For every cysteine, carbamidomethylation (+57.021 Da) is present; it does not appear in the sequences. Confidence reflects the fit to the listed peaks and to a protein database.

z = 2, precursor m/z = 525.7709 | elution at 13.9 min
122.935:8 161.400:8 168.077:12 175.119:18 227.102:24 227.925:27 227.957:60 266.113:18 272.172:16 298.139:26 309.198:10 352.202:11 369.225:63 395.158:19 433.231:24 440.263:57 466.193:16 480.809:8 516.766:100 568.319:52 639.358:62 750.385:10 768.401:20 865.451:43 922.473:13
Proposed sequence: QGPEAQAPPR [99%]
PTMs: none | Formula: C44H71N15O15 | Monoisotopic mass: 1049.5254 Da | Error: +1.8 ppm | Share of listed intensity explained: 83% | Bonds covered: 9 of 9 | Taxon: Heterocephalus glaber | Precursor neutral mass: 1049.527 Da
Ions assigned: b2-H2O at 168.077 | y1 at 175.119 | internal PE at 227.102 | b3-NH3 at 266.113 | y2 at 272.172 | internal PEA at 298.139 | y3-NH3 at 352.202 | y3 at 369.225 | b4-NH3 at 395.158 | y8²⁺ at 433.231 | y4 at 440.263 | b5-NH3 at 466.193 | precursor-H2O²⁺ at 516.766 | y5 at 568.319 | y6 at 639.358 | y7-H2O at 750.385 | y7 at 768.401 | y8 at 865.451 | y9 at 922.473

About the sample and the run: The study's record names Mus musculus and Heterocephalus glaber. Proteins were subjected to digestion with trypsin. How were the spectra acquired? On Orbitrap Exploris 480, using HCD.